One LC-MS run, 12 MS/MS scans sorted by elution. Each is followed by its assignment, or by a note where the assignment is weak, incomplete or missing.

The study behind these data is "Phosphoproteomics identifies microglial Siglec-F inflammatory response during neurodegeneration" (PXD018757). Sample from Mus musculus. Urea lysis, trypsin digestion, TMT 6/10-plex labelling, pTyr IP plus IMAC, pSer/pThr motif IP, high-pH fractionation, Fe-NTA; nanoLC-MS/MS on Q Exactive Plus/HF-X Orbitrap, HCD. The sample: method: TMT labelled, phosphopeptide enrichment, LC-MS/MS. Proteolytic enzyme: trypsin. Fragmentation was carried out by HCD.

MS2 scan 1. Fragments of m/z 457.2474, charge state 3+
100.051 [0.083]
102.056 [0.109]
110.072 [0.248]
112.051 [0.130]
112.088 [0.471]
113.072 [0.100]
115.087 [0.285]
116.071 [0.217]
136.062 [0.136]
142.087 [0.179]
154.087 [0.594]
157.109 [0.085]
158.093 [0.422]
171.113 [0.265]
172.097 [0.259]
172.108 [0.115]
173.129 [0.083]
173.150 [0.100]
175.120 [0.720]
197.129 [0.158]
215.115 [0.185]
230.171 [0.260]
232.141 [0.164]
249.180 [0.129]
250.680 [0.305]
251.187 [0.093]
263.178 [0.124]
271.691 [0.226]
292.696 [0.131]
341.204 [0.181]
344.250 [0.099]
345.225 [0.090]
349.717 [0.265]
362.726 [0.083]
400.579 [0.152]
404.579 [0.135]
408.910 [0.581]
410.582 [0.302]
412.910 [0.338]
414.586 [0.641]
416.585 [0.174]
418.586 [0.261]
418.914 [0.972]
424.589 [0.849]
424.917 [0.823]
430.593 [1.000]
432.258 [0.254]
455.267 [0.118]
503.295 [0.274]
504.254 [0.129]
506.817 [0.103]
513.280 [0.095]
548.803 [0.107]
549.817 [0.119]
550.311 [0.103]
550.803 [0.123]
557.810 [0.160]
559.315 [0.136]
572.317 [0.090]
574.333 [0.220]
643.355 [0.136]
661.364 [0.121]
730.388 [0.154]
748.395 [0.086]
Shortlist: {"[TMT6plex]-RRS[Phospho]SAASLGR": "weak, 55%", "[TMT6plex]-RRSS[Phospho]AASLGR": "weak, 45%"}
Too few site-determining ions to place the modification firmly.
Neutral mass: 1368.720 Da
Peak annotations (first sequence):
imm(R-NH3) 112.088
y1-H2O 157.109
y1-NH3 158.093
y1 175.120
y2-NH3 215.115
intact tag 230.171
y2 232.141
b2-NH3^2 263.178
b2^2 271.691
y3 345.225
b4-H3PO4^2 349.717
precursor-H3PO4^3 424.589
y4 432.258
y5 503.295
b7-H2O^2 504.254
y6 574.333
y7-H2O 643.355
y7 661.364
y8-H3PO4 730.388

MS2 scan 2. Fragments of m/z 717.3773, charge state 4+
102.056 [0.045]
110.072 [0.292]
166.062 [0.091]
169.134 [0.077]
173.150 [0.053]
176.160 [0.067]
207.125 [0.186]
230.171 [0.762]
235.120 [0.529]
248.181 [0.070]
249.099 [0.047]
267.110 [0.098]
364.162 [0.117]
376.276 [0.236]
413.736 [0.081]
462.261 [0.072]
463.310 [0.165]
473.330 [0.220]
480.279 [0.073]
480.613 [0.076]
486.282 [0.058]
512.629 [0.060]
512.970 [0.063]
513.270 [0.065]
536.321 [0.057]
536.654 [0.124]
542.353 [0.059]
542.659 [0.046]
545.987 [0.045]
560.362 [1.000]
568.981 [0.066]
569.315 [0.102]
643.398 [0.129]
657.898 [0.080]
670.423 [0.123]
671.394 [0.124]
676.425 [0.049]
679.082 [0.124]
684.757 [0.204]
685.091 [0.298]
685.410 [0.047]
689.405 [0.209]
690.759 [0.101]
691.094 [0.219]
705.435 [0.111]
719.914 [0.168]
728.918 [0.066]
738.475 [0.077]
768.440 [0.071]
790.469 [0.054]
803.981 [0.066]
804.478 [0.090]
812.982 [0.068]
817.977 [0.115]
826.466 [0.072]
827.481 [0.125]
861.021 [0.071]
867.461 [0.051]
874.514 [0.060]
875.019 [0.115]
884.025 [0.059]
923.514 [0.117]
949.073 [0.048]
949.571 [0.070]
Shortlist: {"[TMT6plex]-VRANSK[TMT6plex]S[Phospho]EGS[Phospho]PVLPHEPSK[TMT6plex]": "weak, 45%", "[TMT6plex]-VRANS[Phospho]K[TMT6plex]SEGS[Phospho]PVLPHEPSK[TMT6plex]": "very weak, 35%", "anything else": "very weak, 20%"}
Too few site-determining ions to place the modification firmly.
Neutral mass: 2865.480 Da
Peak annotations (first sequence):
imm(E) 102.056
imm(H) 110.072
intact tag 230.171
internal PHE 364.162
y1 376.276
y5^2 413.736
y6^2 462.261
y2 463.310
y3-H2O 542.353
y3 560.362
b4 670.423
y4-H2O 671.394
b9-H3PO4^2 685.410
y4 689.405
y5 826.466
y6 923.514

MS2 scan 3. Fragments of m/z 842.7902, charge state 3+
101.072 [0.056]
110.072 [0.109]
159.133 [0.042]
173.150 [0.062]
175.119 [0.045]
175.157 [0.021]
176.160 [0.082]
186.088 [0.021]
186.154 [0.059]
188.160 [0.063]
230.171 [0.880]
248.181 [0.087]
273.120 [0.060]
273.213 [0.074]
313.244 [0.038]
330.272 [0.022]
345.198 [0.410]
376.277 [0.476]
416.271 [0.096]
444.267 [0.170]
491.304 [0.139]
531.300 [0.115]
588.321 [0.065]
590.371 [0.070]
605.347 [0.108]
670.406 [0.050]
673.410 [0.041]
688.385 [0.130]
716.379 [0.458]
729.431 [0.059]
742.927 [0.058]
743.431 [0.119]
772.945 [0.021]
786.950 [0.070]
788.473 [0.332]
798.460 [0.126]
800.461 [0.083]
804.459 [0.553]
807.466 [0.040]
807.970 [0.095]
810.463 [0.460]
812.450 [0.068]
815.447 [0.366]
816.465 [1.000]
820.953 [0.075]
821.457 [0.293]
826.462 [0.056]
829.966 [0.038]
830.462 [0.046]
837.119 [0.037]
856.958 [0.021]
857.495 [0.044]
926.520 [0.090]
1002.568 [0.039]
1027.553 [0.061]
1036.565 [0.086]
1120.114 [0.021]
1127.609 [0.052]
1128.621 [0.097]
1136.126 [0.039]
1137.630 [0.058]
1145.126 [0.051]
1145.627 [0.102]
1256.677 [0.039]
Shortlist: {"[TMT6plex]-DVSGQVPSAGK[TMT6plex]SS[Phospho]PTVDK[TMT6plex]": "strong, 90%", "[TMT6plex]-DVSGQVPSAGK[TMT6plex]S[Phospho]SPTVDK[TMT6plex]": "very weak, 5%"}
Too few site-determining ions to place the modification firmly.
Mods: a TMT 6/10/11-plex tag on the N-terminus, a TMT 6/10/11-plex tag on K11, phosphorylation on S13 and a TMT 6/10/11-plex tag on K18
Calculated monoisotopic mass: 2525.3347 Da
Bond coverage: 11 of 17
Neutral mass: 2525.349 Da
Peak annotations (first sequence):
imm(Q) 101.072
intact tag 230.171
internal SGQ 273.120
b1 345.198
y1 376.277
a2 416.271
b2 444.267
y2 491.304
b3 531.300
b4 588.321
y3 590.371
internal PSAGK[TMT6plex] 670.406
y4-H2O 673.410
a5 688.385
b5 716.379
b11^2 742.927
y5 788.473
y12-H3PO4^2 807.466
b6 815.447
b13-H3PO4^2 820.953
precursor-NH3^3 837.119
y6-H3PO4 857.495

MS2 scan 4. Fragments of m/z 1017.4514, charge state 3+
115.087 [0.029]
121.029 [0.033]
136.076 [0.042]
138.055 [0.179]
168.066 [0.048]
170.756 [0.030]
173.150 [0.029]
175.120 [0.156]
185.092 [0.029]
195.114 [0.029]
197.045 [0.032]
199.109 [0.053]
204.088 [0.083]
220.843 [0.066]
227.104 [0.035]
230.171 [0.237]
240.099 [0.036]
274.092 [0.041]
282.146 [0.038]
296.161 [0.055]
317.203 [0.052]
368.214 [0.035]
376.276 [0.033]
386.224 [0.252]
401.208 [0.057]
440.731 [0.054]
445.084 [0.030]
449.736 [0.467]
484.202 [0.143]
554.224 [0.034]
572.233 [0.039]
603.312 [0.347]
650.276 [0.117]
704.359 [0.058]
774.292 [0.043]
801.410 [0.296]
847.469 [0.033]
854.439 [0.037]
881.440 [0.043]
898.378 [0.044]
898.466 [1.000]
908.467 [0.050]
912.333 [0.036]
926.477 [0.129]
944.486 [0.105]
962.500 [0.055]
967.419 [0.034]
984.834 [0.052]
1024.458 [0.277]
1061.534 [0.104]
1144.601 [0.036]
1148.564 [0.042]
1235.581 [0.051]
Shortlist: {"[TMT6plex]-SS[Phospho]PSSSLSPGSGGTDSDSSYPPTPTTER": "strong, 85%", "anything else": "very weak, 15%"}
Mods: a TMT 6/10/11-plex tag on the N-terminus and phosphorylation on S2
Calculated monoisotopic mass: 3049.3240 Da
Bond coverage: 9 of 27
Neutral mass: 3049.332 Da
Peak annotations:
imm(Y) 136.076
y1 175.120
internal PS 185.092
internal PP 195.114
internal PT 199.109
intact tag 230.171
internal PPT 296.161
b1 317.203
b2-H3PO4 386.224
y7^2 401.208
y8-H2O^2 440.731
y8^2 449.736
b2 484.202
y5 603.312
b4-H2O 650.276
y6 704.359
y7 801.410
y8-NH3 881.440
y8 898.466
b8-H3PO4 944.486
b8-H2O 1024.458
y9 1061.534
y10 1148.564

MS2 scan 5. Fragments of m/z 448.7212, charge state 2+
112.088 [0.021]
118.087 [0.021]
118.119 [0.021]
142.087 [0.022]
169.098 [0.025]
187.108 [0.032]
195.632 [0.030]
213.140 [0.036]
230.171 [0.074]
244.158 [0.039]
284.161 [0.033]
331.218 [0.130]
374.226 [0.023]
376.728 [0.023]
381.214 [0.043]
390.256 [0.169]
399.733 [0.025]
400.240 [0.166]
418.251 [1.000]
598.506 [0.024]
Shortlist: {"[Acetyl]-VISGS[Phospho]RR": "weak, 55%", "[Acetyl]-VIS[Phospho]GSRR": "very weak, 25%", "anything else": "very weak, 20%"}
Too few site-determining ions to place the modification firmly.
Neutral mass: 895.428 Da
Peak annotations (first sequence):
imm(R-NH3) 112.088
b1 142.087
y2 331.218
b4-H2O 381.214
precursor-H3PO4^2 399.733
y3-H3PO4 400.240

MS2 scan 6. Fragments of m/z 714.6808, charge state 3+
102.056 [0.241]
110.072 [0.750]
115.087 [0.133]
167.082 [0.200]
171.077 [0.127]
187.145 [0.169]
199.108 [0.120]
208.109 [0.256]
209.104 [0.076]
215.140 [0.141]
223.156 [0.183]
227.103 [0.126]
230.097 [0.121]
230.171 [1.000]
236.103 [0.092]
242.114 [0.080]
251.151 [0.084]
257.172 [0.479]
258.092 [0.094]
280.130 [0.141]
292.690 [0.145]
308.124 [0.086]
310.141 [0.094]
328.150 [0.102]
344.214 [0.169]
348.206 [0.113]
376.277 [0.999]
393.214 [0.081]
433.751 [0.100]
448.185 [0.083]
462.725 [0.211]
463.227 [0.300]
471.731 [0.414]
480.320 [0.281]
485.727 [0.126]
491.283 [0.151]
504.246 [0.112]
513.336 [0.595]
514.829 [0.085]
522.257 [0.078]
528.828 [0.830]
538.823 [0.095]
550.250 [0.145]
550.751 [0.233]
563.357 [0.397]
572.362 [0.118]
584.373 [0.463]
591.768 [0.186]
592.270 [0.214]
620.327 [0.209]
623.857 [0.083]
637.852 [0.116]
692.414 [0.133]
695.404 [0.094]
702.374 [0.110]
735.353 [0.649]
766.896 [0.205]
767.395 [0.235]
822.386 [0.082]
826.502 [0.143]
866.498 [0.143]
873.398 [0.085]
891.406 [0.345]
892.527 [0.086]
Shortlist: {"[TMT6plex]-NFEDSS[Phospho]PETLEAHK[TMT6plex]": "moderate, 80%", "[TMT6plex]-NFEDSSPET[Phospho]LEAHK[TMT6plex]": "very weak, 20%"}
Too few site-determining ions to place the modification firmly.
Neutral mass: 2141.021 Da
Peak annotations (first sequence):
imm(E) 102.056
imm(H) 110.072
intact tag 230.171
y2^2 257.172
y3^2 292.690
internal PET-H2O 310.141
internal PET 328.150
b1 344.214
y4-H2O^2 348.206
y1 376.277
b2 491.283
y2 513.336
y3 584.373
b3 620.327
y4-H2O 695.404
b4 735.353
b5 822.386
y5 826.502
b6-H3PO4 891.406

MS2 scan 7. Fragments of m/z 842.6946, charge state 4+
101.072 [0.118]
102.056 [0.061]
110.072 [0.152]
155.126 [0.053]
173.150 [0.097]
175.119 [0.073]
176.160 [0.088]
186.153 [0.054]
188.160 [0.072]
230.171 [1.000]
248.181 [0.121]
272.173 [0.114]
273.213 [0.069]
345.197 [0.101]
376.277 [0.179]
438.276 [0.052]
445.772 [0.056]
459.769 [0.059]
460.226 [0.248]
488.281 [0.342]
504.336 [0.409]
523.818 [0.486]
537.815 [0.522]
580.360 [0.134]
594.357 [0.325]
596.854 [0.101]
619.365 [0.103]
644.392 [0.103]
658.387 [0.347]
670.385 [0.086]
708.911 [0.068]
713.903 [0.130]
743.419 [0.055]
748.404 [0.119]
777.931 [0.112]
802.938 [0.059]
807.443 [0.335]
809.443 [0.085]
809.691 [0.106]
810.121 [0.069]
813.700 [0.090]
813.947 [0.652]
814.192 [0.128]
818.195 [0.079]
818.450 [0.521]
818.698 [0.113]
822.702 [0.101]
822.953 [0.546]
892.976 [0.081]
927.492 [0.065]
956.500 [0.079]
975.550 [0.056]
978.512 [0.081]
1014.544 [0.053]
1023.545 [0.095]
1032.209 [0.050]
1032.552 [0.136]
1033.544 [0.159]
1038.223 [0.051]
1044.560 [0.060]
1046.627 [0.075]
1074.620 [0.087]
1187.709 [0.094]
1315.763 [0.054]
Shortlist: {"[TMT6plex]-DDK[TMT6plex]TGVIQTS[Phospho]TEQSFSK[TMT6plex]EDQK[TMT6plex]": "strong, 95%"}
Mods: a TMT 6/10/11-plex tag on the N-terminus, a TMT 6/10/11-plex tag on K3, phosphorylation on S10, a TMT 6/10/11-plex tag on K17 and a TMT 6/10/11-plex tag on K21
Calculated monoisotopic mass: 3366.7367 Da
Bond coverage: 17 of 20
Neutral mass: 3366.749 Da
Peak annotations:
imm(Q) 101.072
imm(E) 102.056
intact tag 230.171
b1 345.197
y1 376.277
b4^2 459.769
b2 460.226
b5^2 488.281
y2 504.336
b6^2 537.815
b7^2 594.357
y6^2 596.854
y3 619.365
b8^2 658.387
y7^2 670.385
b9^2 708.911
y8^2 713.903
b10-H3PO4^2 743.419
y4 748.404
y9^2 777.931
precursor-H3PO4^4 818.195
y11^2 892.976
y12-H3PO4^2 927.492
b5 975.550
a6 1046.627
b6 1074.620
b7 1187.709
b8 1315.763

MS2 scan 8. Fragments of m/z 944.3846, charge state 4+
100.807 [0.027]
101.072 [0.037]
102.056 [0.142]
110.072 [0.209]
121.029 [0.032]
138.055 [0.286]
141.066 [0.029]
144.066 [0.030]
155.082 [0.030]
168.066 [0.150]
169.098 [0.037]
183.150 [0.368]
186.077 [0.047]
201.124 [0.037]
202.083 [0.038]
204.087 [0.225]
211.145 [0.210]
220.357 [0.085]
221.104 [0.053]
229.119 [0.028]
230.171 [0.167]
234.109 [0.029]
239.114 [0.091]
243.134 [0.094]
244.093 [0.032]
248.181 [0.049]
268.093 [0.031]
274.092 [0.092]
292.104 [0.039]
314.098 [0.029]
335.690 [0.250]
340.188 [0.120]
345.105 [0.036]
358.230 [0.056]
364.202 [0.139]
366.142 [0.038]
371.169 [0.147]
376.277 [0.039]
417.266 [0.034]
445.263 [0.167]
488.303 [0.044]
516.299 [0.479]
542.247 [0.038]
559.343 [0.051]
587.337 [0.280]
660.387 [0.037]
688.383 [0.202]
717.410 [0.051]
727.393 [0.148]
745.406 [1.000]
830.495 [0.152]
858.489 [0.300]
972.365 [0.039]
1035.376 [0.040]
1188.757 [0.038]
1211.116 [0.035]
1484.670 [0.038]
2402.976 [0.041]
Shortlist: {"[TMT6plex]-GASAATGIPLES[Phospho]DEDSNDNDNDLENENC[Carbamidomethyl]M[Oxidation]HTN": "weak, 45%", "[TMT6plex]-GASAATGIPLESDEDS[Phospho]NDNDNDLENENC[Carbamidomethyl]M[Oxidation]HTN": "weak, 40%"}
Too few site-determining ions to place the modification firmly.
Neutral mass: 3773.509 Da
Peak annotations (first sequence):
imm(E) 102.056
imm(H) 110.072
internal IP-CO 183.150
internal DL-CO 201.124
internal SN 202.083
internal IP 211.145
internal HT-H2O 221.104
internal DL 229.119
intact tag 230.171
y2 234.109
internal HT 239.114
internal LE 243.134
internal EN 244.093
internal PLE 340.188
internal DND 345.105
b2 358.230
y3 371.169
a3 417.266
b3 445.263
a4 488.303
b4 516.299
a5 559.343
b5 587.337
a6 660.387
b6 688.383
a7 717.410
b7-H2O 727.393
b7 745.406
a8 830.495
b8 858.489

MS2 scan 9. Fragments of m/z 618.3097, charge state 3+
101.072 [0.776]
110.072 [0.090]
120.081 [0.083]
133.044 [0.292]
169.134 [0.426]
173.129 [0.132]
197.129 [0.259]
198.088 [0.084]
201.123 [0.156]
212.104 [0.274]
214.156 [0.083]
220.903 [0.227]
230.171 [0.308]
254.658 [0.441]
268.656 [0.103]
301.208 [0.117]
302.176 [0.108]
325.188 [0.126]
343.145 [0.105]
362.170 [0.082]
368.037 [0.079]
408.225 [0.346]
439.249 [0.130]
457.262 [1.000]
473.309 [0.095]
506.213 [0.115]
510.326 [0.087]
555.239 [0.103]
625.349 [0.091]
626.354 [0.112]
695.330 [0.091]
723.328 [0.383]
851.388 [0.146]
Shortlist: {"[TMT6plex]-ASS[Phospho]PAQC[Carbamidomethyl]VTPVQTVV": "moderate, 75%", "[TMT6plex]-AS[Phospho]SPAQC[Carbamidomethyl]VTPVQTVV": "very weak, 10%"}
Too few site-determining ions to place the modification firmly.
Neutral mass: 1851.907 Da
Peak annotations (first sequence):
imm(Q) 101.072
imm(C(cam)) 133.044
intact tag 230.171
b1 301.208
internal PVQ 325.188
b3-H3PO4 457.262
b3 555.239
b5-H3PO4 625.349
a5 695.330
b5 723.328
b6 851.388

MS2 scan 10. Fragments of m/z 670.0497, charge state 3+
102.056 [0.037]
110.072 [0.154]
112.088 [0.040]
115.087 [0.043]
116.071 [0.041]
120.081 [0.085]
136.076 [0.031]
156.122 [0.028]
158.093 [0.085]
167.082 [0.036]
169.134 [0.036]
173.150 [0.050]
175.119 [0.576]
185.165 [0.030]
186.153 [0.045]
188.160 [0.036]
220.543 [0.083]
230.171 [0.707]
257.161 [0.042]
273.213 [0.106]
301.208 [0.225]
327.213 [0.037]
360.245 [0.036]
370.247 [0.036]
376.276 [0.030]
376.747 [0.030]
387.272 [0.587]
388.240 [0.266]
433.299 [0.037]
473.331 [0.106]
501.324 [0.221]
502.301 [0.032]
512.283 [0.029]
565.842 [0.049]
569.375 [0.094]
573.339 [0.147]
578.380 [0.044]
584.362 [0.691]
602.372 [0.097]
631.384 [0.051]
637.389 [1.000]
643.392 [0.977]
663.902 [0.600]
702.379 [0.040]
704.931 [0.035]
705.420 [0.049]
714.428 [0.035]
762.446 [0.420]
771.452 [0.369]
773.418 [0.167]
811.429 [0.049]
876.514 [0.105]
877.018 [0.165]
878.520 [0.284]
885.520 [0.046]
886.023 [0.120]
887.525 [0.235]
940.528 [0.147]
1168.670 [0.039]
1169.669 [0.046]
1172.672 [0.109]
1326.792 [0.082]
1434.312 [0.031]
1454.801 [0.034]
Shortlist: {"[TMT6plex]-ASLT[Phospho]PVK[TMT6plex]AEADLVR": "very strong, 99%"}
Mods: a TMT 6/10/11-plex tag on the N-terminus, phosphorylation on T4 and a TMT 6/10/11-plex tag on K7
Calculated monoisotopic mass: 2007.1171 Da
Bond coverage: 11 of 13
Neutral mass: 2007.127 Da
Peak annotations:
imm(E) 102.056
imm(R-NH3) 112.088
y1-NH3 158.093
y1 175.119
intact tag 230.171
y2-NH3 257.161
a1 273.213
b1 301.208
a2 360.245
y3-NH3 370.247
y3 387.272
b2 388.240
a3 473.331
b3 501.324
y4 502.301
y8^2 565.842
b7-H3PO4^2 569.375
y5 573.339
b4-H3PO4 584.362
precursor-H3PO4^3 637.389
y10^2 663.902
y6 702.379
b10-H3PO4^2 704.931
y11-H3PO4^2 705.420
b11-H3PO4^2 762.446
y7 773.418
b11^2 811.429
y10 1326.792

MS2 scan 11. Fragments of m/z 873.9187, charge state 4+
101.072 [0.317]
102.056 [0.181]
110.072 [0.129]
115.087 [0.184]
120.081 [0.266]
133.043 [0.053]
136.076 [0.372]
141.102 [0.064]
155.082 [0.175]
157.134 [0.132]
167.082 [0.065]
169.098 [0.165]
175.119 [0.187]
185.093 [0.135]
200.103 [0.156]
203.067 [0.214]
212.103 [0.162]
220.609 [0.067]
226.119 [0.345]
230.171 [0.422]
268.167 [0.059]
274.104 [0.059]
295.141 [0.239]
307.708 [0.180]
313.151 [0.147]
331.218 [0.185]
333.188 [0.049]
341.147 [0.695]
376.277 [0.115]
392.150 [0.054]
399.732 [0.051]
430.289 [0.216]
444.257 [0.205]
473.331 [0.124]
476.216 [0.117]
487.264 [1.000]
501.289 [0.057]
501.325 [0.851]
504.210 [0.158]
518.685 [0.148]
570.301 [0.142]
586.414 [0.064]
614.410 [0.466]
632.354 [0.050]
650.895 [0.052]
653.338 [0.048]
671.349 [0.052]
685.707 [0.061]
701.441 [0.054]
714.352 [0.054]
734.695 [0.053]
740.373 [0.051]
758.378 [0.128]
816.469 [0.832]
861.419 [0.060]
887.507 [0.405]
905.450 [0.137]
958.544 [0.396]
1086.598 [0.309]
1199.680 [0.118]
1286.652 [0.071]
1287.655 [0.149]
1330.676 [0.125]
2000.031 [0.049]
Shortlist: {"[TMT6plex]-TVAISDAAQLPQDYC[Carbamidomethyl]TTPGGTLFSTT[Phospho]PGGTR": "very strong, 98%"}
Mods: a TMT 6/10/11-plex tag on the N-terminus, carbamidomethylation on C15 and phosphorylation on T26
Calculated monoisotopic mass: 3491.6483 Da
Bond coverage: 13 of 30
Neutral mass: 3491.646 Da
Peak annotations:
imm(Q) 101.072
imm(F) 120.081
imm(C(cam)) 133.043
imm(Y) 136.076
internal PG 155.082
y1 175.119
internal AQ 200.103
internal SD 203.067
internal PGG 212.103
internal PQ 226.119
intact tag 230.171
internal SDA 274.104
internal TPGG 313.151
b1 331.218
y3 333.188
internal PQD 341.147
b2 430.289
a3 473.331
y5 487.264
b3 501.325
internal PQDY 504.210
y6-H3PO4 570.301
a4 586.414
b4 614.410
y7-H3PO4 671.349
b5 701.441
y8-H3PO4 758.378
b6 816.469
b7 887.507
y9-H3PO4 905.450
b8 958.544
b9 1086.598
b10 1199.680
y14-H3PO4 1330.676

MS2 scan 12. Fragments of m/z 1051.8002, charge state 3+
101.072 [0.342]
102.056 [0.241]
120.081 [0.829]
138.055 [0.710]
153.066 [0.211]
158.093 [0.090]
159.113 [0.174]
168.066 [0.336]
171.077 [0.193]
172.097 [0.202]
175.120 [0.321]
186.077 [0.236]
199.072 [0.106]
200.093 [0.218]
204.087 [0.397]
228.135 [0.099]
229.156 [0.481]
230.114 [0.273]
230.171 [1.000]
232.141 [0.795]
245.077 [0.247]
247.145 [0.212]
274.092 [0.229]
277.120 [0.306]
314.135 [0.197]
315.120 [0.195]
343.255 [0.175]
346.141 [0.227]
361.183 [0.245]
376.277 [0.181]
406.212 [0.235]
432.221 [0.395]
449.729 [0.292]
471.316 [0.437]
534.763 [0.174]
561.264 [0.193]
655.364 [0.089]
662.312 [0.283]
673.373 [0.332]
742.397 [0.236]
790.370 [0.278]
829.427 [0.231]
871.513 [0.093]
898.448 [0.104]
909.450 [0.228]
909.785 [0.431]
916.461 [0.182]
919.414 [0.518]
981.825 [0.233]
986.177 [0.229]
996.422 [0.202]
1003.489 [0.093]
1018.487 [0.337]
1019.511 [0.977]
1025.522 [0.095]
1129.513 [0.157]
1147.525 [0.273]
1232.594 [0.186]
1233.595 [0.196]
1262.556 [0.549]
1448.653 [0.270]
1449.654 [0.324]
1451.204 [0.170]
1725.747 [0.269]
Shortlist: {"[TMT6plex]-LQSDS[Phospho]SSSTQVFESVDEVEQTEAEGR": "moderate, 80%", "[TMT6plex]-LQSDSS[Phospho]SSTQVFESVDEVEQTEAEGR": "very weak, 10%", "[TMT6plex]-LQSDSSS[Phospho]STQVFESVDEVEQTEAEGR": "very weak, 5%"}
Too few site-determining ions to place the modification firmly.
Neutral mass: 3152.379 Da
Peak annotations (first sequence):
imm(Q) 101.072
imm(E) 102.056
imm(F) 120.081
y1-NH3 158.093
y1 175.120
internal QV 228.135
internal TQ 230.114
intact tag 230.171
y2 232.141
internal DE 245.077
internal VF 247.145
internal FE 277.120
b1 343.255
y3 361.183
y4 432.221
b2 471.316
y5 561.264
b4-H2O 655.364
y6 662.312
b4 673.373
b5-H3PO4 742.397
y7 790.370
b6-H3PO4 829.427
b7-H3PO4 916.461
y8 919.414
b7-H2O 996.422
b8-H3PO4 1003.489
y9 1018.487
y10-H2O 1129.513
y10 1147.525
b10-H3PO4 1232.594
b10-H3PO4 isotope 1233.595
y11 1262.556
y13 1448.653
y13 isotope 1449.654